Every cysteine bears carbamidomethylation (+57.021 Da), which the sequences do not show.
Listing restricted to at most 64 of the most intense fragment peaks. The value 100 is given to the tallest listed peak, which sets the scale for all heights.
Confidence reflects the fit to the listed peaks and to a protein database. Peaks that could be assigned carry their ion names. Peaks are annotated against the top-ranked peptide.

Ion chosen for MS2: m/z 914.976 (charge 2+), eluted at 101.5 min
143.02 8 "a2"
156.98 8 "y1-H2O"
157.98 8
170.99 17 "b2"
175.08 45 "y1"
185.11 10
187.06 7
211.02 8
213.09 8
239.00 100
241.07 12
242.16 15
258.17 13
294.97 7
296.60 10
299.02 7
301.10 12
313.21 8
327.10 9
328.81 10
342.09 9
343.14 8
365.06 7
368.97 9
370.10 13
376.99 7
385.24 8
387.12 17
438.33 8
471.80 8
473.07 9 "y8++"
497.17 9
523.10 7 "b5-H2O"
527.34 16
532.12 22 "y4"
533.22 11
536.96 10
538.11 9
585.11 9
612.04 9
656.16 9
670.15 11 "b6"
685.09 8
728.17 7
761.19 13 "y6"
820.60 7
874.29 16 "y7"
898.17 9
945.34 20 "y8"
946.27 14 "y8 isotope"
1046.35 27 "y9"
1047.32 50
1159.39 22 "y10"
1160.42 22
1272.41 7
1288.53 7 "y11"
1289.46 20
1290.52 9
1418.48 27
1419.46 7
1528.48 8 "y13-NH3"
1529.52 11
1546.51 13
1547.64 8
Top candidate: VAIQEEITALNDELN(deam)R, 95%
PTMs: deamidation on N15 | Theoretical neutral mass: 1827.9214 Da | Cleavages seen: 9 of 15 | Order not shown by the fragments: V1-A2, I3-E5, N11-D12, E13-N15

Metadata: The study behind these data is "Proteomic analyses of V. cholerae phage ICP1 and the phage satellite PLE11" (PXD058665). The study's record names Vibrio cholerae O1 biovar El Tor str. N16961 and Vibrio phage ICP1_2006_E. Virions purified by micellar extraction, centrifugation and gel filtration; pooled fractions run on SDS-PAGE, lanes cut and trypsin digested in gel; nanoLC C18 140-min gradient, Orbitrap Fusion Lumos data-dependent top-20 MS/MS; PEAKS search. Sample details: strain: ICP1_2006_Dha_E deltaCRISPR deltacas2-3; material: purified ICP1 virions; genotype: PLE-negative host; treatment: infection with ICP1_2006_Dha_E deltaCRISPR deltacas2-3 at MOI 2.5. Proteolysis: trypsin. How were the spectra acquired? On Orbitrap Fusion Lumos, using HCD. Low-resolution MS/MS; allow 0.5 m/z on fragment masses.